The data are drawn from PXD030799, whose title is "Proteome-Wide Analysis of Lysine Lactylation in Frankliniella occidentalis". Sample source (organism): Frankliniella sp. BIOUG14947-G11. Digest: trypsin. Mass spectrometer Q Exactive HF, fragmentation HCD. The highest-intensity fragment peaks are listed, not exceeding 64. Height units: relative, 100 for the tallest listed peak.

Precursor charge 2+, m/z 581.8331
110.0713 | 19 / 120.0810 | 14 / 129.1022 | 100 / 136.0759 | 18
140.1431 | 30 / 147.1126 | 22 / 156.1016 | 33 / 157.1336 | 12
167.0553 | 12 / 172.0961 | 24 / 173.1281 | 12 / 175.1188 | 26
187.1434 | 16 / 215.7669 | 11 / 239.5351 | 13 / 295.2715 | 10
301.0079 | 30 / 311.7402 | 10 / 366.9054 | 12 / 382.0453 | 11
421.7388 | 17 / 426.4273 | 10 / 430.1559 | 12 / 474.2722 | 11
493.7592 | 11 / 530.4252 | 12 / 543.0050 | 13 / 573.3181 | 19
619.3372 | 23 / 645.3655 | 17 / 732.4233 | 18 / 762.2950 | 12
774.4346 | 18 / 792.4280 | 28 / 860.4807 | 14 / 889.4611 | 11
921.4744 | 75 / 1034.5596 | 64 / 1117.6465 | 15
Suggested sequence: KLEFNK[Lactyl]GVR (75%)
Observed mass: 1161.652 Da
Fragment annotation: 175.12 [y1], 645.37 [y5], 792.43 [y6], 921.47 [y7], 1034.56 [y8], 889.46 [b7], 573.32 [prec-NH3 2+], 120.08 [Imm-F]